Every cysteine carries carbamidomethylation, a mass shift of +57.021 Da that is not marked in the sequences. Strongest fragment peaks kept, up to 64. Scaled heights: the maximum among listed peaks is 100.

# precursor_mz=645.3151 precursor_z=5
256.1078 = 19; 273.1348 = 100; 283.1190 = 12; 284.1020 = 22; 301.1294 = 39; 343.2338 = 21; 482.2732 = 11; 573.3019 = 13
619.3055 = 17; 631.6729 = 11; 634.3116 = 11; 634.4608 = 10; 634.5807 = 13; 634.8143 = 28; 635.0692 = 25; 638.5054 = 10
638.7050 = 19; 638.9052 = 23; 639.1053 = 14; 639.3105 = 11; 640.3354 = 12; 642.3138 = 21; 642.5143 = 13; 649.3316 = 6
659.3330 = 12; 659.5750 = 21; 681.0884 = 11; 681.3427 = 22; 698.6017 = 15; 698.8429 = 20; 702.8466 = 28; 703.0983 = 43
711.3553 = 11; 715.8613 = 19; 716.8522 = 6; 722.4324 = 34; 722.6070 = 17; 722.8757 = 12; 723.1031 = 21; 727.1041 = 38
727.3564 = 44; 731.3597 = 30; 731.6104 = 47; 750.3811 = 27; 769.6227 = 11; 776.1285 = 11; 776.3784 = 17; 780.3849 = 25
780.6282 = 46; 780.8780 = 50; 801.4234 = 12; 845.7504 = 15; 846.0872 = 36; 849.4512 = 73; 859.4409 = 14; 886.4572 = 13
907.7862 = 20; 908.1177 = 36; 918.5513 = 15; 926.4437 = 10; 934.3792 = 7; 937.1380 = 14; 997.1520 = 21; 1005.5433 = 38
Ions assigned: {"343.2338": "y3", "722.4324": "y6", "918.5513": "y8", "845.7504": "y22 3+", "907.7862": "y24 3+", "301.1294": "b2", "283.1190": "b2-H2O", "284.1020": "b2-NH3", "273.1348": "a2", "846.0872": "y22 3+ iso1", "908.1177": "y24 3+ iso1"}
Ranked matches:
1. NWNSSVPRSSDFEDSAHLM[Oxidation]QPVHNKPVK	highly likely, 90%
Calculated mass: 3221.5312 Da
Precursor mass error: +2.4 ppm
Explained intensity: 24%
Bonds covered: 6 of 27
Protein match: RNA/RNP complex-1-interacting phosphatase (DUSP11, O75319)
Protein's organism: Homo sapiens
Observed mass: 3221.539 Da
Order not shown by the fragments: N1-W2, N3-S4, S5-V6, P7-Q20, P21-V22, H23-K25, P26-K28

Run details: Biological source: Homo sapiens. Experimental condition: strain: U2OS; extract: His10-SUMO-2 conjugate purification (denaturing). Digestion enzyme: trypsin. Fragmentation method: HCD.